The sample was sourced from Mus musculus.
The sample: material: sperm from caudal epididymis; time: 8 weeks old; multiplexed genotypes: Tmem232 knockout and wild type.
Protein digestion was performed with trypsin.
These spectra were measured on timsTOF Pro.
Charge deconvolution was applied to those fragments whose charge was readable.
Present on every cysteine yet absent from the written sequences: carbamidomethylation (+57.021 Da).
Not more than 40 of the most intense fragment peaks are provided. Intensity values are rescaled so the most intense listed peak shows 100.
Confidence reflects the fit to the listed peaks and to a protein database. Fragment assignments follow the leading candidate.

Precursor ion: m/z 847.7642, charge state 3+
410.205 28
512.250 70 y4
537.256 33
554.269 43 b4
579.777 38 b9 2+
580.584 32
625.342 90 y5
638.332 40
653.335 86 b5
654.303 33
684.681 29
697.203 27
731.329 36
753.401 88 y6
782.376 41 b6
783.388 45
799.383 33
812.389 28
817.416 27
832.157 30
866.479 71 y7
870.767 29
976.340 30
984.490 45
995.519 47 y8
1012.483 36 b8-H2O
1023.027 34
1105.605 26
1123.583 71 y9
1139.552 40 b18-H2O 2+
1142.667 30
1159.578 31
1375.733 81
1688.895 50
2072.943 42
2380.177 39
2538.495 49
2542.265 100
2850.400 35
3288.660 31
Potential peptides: {"[+26.0157]-HLNYVEFTQFLQELQLEHAR": "80%"}